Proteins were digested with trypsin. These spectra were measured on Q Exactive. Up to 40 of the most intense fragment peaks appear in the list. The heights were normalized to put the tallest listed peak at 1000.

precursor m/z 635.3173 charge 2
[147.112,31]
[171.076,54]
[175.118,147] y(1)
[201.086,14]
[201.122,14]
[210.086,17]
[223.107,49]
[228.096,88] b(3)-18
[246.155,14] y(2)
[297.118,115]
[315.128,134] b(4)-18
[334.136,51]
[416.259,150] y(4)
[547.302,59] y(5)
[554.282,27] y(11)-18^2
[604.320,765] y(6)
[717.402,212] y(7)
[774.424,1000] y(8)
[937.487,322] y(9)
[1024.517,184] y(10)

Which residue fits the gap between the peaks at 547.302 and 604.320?
The step is 57.018; glycine (G) has residue mass 57.021 and matches it.

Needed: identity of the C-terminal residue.
R, arginine.

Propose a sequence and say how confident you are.
GSTSYGIGMGLAR (99%)

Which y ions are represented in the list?
y1, y2, y4, y5, y6, y7, y8, y9 and y10.

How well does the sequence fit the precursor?
The computed m/z is 635.3164; the error is therefore +1.4 ppm.

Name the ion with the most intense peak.
m/z 774.424: y(8), the last 8 residues (GIGMGLAR), charge 1+.

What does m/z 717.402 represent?
m/z 717.402 is due to y(7), that is, the last 7 residues (IGMGLAR), charge 1+.